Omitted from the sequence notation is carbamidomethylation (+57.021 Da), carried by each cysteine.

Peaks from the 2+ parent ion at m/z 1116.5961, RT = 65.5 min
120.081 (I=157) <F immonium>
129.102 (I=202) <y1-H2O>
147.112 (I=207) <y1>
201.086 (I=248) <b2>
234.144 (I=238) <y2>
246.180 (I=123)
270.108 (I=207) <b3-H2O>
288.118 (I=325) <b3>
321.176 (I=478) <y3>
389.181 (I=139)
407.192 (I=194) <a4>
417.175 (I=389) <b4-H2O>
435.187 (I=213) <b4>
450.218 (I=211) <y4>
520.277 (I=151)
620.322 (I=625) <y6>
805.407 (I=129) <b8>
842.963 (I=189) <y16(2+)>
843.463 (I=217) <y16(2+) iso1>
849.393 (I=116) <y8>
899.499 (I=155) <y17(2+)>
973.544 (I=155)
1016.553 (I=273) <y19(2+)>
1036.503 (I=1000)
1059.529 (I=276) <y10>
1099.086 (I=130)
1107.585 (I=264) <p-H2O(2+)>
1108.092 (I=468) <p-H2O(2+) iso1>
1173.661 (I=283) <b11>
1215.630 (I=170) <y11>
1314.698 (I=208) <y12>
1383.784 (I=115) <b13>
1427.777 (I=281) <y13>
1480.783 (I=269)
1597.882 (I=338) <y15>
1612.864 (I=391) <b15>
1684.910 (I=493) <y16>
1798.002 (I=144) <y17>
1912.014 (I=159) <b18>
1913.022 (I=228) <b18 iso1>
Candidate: AESFISGIIVRPINDGLESSK 0.99
Modifications: none; Chemical formula: C98H162N26O33; Theoretical neutral mass: 2231.1798 Da; Bond coverage: 15 of 20; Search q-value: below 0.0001; Source protein: Uncharacterized protein LOC116306451 (LOC116306451, A0A6P8J2T4); Residues: 181-201; Neutral mass: 2231.178 Da

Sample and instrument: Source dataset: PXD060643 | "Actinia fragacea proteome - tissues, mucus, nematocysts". The sample was sourced from Actinia fragacea. Experimental condition: material: nematocysts; extract: SDT buffer protein extract, trypsin digest. Protease: trypsin. Mass spectrometer: Q Exactive HF.